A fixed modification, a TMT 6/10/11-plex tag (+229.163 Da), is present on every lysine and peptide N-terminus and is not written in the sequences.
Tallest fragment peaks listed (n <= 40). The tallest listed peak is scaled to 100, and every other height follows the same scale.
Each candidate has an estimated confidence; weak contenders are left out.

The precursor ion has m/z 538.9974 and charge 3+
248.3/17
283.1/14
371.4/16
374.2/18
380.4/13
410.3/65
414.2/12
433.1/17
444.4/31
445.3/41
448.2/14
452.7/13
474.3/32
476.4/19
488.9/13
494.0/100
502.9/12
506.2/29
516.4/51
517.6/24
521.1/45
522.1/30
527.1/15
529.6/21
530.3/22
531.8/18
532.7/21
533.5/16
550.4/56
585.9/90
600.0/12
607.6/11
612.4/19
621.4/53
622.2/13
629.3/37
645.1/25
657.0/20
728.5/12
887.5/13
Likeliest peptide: TTLTLQVIAAAQR, good, 90%
Mods: only the fixed ones; Molecular formula: C68[13C]4H128N19[15N]O21; Intensity explained: 50%; Bond coverage: 6 of 12; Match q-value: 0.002; Order taken from the database: T1-Q6, Q12-R13
Peak identities: 374.2 (y3) | 445.3 (y4) | 516.4 (y5) | 629.3 (y6) | 728.5 (y7) | 887.5 (b6) | 444.4 (b6^2) | 494.0 (b7^2) | 550.4 (b8^2) | 585.9 (b9^2) | 621.4 (b10^2) | 657.0 (b11^2) | 414.2 (b2-H2O) | 612.4 (b10-H2O^2 or y6-NH3)

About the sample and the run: The digest was prepared with trypsin. MS/MS on Orbitrap Fusion Lumos, fragmentation by CID. Low-resolution MS/MS; allow 0.5 m/z on fragment masses.